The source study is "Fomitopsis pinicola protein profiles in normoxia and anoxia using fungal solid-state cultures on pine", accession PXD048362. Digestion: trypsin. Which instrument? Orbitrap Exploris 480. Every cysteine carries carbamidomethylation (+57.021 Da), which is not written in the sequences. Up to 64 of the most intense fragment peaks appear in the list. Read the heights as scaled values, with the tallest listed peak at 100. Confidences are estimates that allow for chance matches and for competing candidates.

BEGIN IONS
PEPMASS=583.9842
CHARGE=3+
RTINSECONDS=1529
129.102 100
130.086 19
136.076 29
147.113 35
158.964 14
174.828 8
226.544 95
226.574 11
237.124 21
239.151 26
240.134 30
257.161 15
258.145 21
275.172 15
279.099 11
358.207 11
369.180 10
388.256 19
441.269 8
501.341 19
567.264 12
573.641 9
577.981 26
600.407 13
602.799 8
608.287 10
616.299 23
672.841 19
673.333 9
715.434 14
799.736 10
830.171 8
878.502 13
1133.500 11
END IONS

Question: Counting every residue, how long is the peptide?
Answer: A total of 14 residues.

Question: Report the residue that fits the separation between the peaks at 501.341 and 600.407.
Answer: The observed gap, 99.066, agrees with the residue mass of valine (V), 99.068.

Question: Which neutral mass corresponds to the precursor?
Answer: In daltons, 1748.931, from (m/z − 1.00728) × 3.

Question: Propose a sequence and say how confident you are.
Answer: QKEQKTEYDVILQK
Match confidence: 0.99

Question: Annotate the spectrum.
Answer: 129.102 -> y1-H2O, 147.113 -> y1, 240.134 -> b2-NH3, 136.076 -> Imm-Y, 239.151 -> b2-H2O, 577.981 -> parent-H2O^3+, 616.299 -> b10-H2O^2+, 258.145 -> y2-NH3, 130.086 -> y1-NH3, 501.341 -> y4, 672.841 -> b11-H2O^2+, 388.256 -> y3, 275.172 -> y2, 257.161 -> b2, 715.434 -> y6, 878.502 -> y7, 600.407 -> y5, 567.264 -> b9-NH3^2+, 279.099 -> int(YD), 358.207 -> a3, 369.180 -> b3-NH3, 673.333 -> b11-NH3^2+, 441.269 -> int(DVIL)

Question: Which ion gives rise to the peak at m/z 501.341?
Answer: m/z 501.341 represents y4, namely the last 4 residues (ILQK), charge 1+.

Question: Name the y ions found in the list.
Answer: y1, y2, y3, y4, y5, y6 and y7.